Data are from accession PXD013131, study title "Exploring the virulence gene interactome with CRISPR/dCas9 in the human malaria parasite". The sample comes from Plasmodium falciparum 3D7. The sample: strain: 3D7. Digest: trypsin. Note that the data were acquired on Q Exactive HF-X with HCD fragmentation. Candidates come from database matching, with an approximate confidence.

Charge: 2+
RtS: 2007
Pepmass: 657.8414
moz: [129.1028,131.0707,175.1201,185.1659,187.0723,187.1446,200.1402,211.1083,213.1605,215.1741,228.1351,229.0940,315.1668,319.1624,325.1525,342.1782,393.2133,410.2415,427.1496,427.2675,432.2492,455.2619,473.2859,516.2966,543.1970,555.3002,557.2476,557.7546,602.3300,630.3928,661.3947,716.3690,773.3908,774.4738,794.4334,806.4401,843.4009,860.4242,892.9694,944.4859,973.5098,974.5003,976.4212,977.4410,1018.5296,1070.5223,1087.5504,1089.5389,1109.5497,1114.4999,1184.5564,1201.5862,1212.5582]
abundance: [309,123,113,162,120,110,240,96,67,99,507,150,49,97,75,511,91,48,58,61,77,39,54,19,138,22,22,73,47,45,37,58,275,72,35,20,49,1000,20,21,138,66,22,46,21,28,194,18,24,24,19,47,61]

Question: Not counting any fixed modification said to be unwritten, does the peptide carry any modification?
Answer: No reportable modification.

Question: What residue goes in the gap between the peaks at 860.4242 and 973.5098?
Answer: Delta = 113.0856; match: leucine or isoleucine (L/I) (residue mass 113.0841).

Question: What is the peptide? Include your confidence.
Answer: INNISGNENALR, probability 99%

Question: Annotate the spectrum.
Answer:
175.1201 y1
200.1402 a2
211.1083 b2-NH3
228.1351 b2
229.0940 internal-NN
315.1668 internal-NIS
325.1525 b3-NH3
342.1782 b3
427.2675 a4
455.2619 b4
473.2859 y4
602.3300 y5
716.3690 y6
773.3908 y7
843.4009 y8-NH3
860.4242 y8
973.5098 y9
1070.5223 y10-NH3
1087.5504 y10
1184.5564 y11-NH3
1201.5862 y11

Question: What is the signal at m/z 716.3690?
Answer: The peak at m/z 716.3690 is assigned to y6, which represents the last 6 residues (NENALR), charge 1+.

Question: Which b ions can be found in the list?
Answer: b2, b3 and b4.